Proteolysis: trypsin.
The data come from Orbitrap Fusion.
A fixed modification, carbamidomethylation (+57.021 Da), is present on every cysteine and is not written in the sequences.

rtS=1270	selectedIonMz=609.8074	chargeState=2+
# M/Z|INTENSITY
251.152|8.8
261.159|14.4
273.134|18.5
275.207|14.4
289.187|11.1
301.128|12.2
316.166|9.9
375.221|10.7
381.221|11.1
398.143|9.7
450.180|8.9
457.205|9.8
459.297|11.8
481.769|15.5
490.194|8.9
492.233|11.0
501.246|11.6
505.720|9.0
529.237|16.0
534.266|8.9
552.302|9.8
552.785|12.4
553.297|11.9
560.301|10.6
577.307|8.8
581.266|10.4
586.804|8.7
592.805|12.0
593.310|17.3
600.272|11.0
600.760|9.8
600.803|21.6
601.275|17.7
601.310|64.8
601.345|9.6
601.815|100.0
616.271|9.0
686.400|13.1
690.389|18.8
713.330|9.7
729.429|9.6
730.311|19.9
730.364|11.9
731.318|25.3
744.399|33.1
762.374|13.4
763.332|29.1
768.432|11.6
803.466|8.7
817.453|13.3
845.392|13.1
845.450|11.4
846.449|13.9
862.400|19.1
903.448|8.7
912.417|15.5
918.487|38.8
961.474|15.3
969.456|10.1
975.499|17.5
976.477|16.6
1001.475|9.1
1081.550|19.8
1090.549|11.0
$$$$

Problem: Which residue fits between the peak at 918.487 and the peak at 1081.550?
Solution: The observed gap, 163.063, agrees with the residue mass of tyrosine (Y), 163.063.

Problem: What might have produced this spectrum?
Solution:
1. HYDLSNLSAAK - 99%

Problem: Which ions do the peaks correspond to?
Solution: 273.13 a2, 289.19 y3, 301.13 b2, 398.14 b3-H2O, 457.21 b8-NH3++, 492.23 b9-H2O++, 501.25 b9++, 529.24 b4, 600.80 precursor-H2O++, 616.27 b5, 690.39 y7, 730.31 b6, 803.47 y8, 912.42 b8-H2O, 918.49 y9, 1001.48 b9, 1081.55 y10

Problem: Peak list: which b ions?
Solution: b2, b4, b5, b6 and b9.

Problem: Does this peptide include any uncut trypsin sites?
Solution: It has none.

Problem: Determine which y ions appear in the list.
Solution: y3, y7, y8, y9 and y10.